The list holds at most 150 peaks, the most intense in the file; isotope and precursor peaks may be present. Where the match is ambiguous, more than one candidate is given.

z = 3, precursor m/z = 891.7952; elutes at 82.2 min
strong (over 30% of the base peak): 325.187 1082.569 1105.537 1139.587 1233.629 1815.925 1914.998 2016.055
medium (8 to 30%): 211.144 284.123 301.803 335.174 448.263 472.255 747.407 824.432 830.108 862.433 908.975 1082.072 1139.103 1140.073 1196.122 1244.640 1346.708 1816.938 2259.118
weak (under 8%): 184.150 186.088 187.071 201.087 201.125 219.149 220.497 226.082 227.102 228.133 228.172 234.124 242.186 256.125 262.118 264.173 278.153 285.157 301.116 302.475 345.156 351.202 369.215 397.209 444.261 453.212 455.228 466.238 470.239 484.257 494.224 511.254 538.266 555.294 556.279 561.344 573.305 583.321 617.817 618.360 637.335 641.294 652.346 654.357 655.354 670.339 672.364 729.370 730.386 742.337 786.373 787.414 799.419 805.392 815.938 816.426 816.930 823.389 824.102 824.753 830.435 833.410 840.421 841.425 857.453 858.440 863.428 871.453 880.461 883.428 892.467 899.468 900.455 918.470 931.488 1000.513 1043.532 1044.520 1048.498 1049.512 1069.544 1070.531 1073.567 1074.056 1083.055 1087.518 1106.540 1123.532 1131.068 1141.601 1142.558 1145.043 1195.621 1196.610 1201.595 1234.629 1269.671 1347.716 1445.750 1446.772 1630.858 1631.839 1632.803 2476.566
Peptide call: GEPLNFTVGQGQVIKGWDEGLLGMK
Confidence: 99%
Runners-up: none found
Modifications: none
Calculated mass: 2672.3632 Da
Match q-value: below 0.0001
Measured neutral mass: 2672.364 Da
Residues the ladder does not order: G1-E2, G9-Q10, Q12-V13, M24-K25
Annotation: 186.09 internal-GQ, 187.07 b2, 201.13 internal-TV, 211.14 internal-PL, 227.10 internal-EP, 228.13 internal-LN, 234.12 internal-NF-28, 242.19 internal-IK, 256.13 a3, 262.12 internal-NF, 278.15 y2, 284.12 b3, 285.16 internal-VGQ, 325.19 internal-PLN, 335.17 y3, 369.22 a4, 397.21 b4, 448.26 y4, 472.26 internal-PLNF, 494.22 b5-17, 511.25 b5, 561.34 y5, 573.31 internal-PLNFT, 618.36 y6, 641.29 b6-17, 730.39 y7-17, 742.34 b7-17, 747.41 y7, 787.41 y14^2+, 815.94 y15^2+, 830.44 a8, 840.42 b8-18, 841.43 b8-18 isotope, 858.44 b8, 862.43 y8, 871.45 y16-17^2+, 899.47 y17-18^2+, 1043.53 b10, 1048.50 y9, 1073.57 y20-17^2+, 1082.07 y20^2+, 1087.52 y10-18, 1105.54 y10, 1106.54 y10 isotope, 1139.10 y21^2+, 1195.62 y22^2+, 1233.63 y11, 1234.63 y11 isotope, 1346.71 y12, 1347.72 y12 isotope, 1630.86 y15, 1815.93 y17, 1816.94 y17 isotope, 1915.00 y18, 2016.06 y19, 2259.12 y21-18

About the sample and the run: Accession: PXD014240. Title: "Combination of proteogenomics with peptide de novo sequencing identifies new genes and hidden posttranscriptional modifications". The sample comes from Sordaria macrospora. Sample details: strain: R19027 (wild type); genotype: wild type; genome: PRJNA391581; material: mycelium; time: 7 days; medium: BMM liquid medium; method: trypsin digestion, pH 8. The proteins underwent trypsin digestion.